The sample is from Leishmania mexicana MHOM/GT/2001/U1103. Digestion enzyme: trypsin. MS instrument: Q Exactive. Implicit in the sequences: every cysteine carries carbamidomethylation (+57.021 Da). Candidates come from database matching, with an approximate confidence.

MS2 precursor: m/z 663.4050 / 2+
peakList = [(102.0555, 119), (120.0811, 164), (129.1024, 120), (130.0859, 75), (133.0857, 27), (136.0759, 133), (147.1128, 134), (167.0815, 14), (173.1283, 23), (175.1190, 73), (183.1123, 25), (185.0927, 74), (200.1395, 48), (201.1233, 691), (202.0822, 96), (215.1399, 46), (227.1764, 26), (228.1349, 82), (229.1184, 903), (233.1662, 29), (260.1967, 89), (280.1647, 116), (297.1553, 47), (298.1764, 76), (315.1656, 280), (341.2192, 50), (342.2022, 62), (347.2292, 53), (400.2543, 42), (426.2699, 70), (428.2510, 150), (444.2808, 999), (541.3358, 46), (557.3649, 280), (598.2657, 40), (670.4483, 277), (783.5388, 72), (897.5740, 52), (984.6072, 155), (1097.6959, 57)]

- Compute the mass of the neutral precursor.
  1324.795 Da. Working: subtract the proton mass 1.00728 from the m/z, then multiply by 2.

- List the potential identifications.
  VELSNIILPSIK (confidence 99%)

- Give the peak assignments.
  444.2808 is y4, 229.1184 is b2, 201.1233 is a2, 557.3649 is y5, 315.1656 is int(LSN), 670.4483 is y6, 984.6072 is y9, 428.2510 is int(LSNI), 147.1128 is y1, 129.1024 is y1-H2O, 102.0555 is imm. E, 280.1647 is int(LPS-H2O), 202.0822 is int(SN), 260.1967 is y2, 228.1349 is int(NI), 298.1764 is int(LPS), 130.0859 is y1-NH3, 185.0927 is int(PS), 783.5388 is y7, 426.2699 is y4-H2O, 342.2022 is b3, 1097.6959 is y10, 347.2292 is y3, 897.5740 is y8, 341.2192 is int(NII), 200.1395 is int(NI-CO), 297.1553 is int(LSN-H2O), 227.1764 is int(II), 167.0815 is int(PS-H2O)

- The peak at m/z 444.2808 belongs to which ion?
  You are looking at y4 at m/z 444.2808, which corresponds to the last 4 residues (PSIK), charge 1+.

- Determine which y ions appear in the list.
  y1, y2, y3, y4, y5, y6, y7, y8, y9 and y10.